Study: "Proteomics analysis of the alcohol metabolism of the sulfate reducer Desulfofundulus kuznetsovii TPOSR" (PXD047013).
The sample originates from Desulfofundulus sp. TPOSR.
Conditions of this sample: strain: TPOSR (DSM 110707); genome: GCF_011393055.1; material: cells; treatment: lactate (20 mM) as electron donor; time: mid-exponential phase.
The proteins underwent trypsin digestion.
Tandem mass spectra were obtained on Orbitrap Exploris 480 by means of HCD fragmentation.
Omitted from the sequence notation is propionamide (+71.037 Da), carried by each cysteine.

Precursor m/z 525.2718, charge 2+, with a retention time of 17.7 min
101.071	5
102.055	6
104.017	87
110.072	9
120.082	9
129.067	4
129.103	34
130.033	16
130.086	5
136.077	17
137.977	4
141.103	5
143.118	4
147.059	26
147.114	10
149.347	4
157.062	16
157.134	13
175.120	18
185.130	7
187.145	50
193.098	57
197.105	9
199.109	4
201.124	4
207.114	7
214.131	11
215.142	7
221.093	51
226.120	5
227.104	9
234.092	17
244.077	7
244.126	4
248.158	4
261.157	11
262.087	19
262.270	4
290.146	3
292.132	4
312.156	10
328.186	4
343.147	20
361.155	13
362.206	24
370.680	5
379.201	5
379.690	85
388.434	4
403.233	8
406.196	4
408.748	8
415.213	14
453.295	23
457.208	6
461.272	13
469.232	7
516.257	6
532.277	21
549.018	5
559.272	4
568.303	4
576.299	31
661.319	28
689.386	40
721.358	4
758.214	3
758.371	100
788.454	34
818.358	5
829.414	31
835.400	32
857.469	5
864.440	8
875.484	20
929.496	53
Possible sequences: {"CSVIDVTNK": "confident, 99%"}
Precursor mass error: +6.4 ppm
Measured neutral mass: 1048.529 Da
Order not fixed by the main ion series: none
Fragment ions:
y1-H2O	129.10
y1-NH3	130.09
a1	147.06
y1	147.11
a2	234.09
b2-H2O	244.08
y2	261.16
b2	262.09
int(VID)	328.19
b3-H2O	343.15
b3	361.16
y3	362.21
y4	461.27
y5-NH3	559.27
y5	576.30
y6	689.39
y7	788.45
y8-H2O	857.47
y8	875.48
Further peaks fit a co-eluting peptide: GYAPEEIDR (2+, m/z 525.25): y1 175.12, b2 221.09, y2 290.15, b3 292.13, y3 403.23, y4 532.28, y5 661.32, y6 758.37, y7 829.41